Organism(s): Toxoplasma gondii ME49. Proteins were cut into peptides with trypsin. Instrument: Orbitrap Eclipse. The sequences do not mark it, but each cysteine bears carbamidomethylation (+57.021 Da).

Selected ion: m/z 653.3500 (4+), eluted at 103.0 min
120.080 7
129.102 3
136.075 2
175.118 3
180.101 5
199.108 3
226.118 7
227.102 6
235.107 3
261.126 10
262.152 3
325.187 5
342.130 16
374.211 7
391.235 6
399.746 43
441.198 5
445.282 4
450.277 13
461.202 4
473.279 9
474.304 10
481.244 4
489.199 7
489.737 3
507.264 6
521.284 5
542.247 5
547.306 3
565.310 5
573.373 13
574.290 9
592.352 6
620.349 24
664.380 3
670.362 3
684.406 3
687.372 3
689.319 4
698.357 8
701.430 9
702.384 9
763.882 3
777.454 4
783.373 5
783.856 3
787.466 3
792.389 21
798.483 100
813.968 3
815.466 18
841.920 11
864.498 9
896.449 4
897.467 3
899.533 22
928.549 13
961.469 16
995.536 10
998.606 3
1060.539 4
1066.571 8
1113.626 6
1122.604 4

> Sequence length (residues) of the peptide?
Number of residues: 23.

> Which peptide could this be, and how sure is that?
KLPESFLIVGMSNQAMSLVDFRK
Estimated confidence: 99%

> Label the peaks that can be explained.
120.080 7 imm F
129.102 3 y1-H2O
136.075 2 none
175.118 3 none
180.101 5 none
199.108 3 none
226.118 7 none
227.102 6 none
235.107 3 none
261.126 10 none
262.152 3 none
325.187 5 none
342.130 16 none
374.211 7 none
391.235 6 none
399.746 43 none
441.198 5 none
445.282 4 none
450.277 13 y3
461.202 4 int. PESF
473.279 9 none
474.304 10 none
481.244 4 none
489.199 7 none
489.737 3 none
507.264 6 none
521.284 5 none
542.247 5 none
547.306 3 y4-H2O
565.310 5 y4
573.373 13 none
574.290 9 int. PESFL
592.352 6 none
620.349 24 none
664.380 3 y5
670.362 3 none
684.406 3 none
687.372 3 int. PESFLI
689.319 4 none
698.357 8 y12++
701.430 9 none
702.384 9 b6
763.882 3 y13++
777.454 4 y6
783.373 5 y14-H2O++
783.856 3 none
787.466 3 none
792.389 21 y14++
798.483 100 none
813.968 3 none
815.466 18 b7
841.920 11 y15++
864.498 9 y7
896.449 4 none
897.467 3 none
899.533 22 none
928.549 13 b8
961.469 16 none
995.536 10 y8
998.606 3 none
1060.539 4 none
1066.571 8 y9
1113.626 6 none
1122.604 4 none

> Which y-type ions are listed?
y3, y4, y5, y6, y7, y8, y9, y12, y13, y14 and y15.

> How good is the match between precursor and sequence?
Compared with the calculated m/z (653.3500), the error amounts to 0.0 ppm.